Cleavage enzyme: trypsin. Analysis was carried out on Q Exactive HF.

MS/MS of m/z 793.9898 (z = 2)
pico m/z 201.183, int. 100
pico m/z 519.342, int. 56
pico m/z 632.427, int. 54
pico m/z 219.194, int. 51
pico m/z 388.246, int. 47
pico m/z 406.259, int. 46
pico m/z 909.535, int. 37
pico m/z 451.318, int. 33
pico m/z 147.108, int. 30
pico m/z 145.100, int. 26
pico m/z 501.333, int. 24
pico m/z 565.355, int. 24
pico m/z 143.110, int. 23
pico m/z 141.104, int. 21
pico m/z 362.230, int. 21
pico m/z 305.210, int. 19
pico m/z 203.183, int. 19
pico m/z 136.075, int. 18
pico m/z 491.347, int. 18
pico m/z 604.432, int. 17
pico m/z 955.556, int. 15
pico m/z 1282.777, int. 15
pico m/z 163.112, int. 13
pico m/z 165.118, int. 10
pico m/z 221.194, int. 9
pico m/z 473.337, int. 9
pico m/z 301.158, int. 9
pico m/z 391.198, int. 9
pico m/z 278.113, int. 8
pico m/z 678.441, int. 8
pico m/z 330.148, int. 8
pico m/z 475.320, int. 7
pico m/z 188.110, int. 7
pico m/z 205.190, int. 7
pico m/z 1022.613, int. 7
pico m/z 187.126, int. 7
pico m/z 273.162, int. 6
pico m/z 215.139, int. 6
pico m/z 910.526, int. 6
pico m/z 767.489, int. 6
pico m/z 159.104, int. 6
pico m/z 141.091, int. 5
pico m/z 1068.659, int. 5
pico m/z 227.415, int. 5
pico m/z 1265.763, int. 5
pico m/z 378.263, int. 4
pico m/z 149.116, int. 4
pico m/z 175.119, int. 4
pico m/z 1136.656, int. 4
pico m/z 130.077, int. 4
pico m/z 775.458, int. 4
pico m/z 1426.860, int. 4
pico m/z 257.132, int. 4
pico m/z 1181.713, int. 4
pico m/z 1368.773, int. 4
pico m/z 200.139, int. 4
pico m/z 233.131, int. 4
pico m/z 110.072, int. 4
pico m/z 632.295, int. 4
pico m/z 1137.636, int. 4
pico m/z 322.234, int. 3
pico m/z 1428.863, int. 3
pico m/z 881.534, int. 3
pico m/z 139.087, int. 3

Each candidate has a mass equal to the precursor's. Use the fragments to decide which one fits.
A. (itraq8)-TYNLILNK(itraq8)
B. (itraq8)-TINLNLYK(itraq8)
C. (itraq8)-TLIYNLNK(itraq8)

Candidate C: (itraq8)-TLIYNLNK(itraq8). A count of matched b and y ions gives 8 for A, 5 for B and 11 for C.

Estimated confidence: very strong
Marked peaks:
- y1, 451.318
- y2, 565.355
- y3, 678.441
- y5, 955.556
- y7, 1181.713
- b1, 406.259
- b2, 519.342
- b3, 632.427
- b5, 909.535
- b6, 1022.613
- b7, 1136.656
- y4-NH3, 775.458
- b2-H2O, 501.333
- a1, 378.263
- a2, 491.347
- a3, 604.432
- a5, 881.534
- int IYN, 391.198
- immonium Y, 136.075
- whole tag, 305.210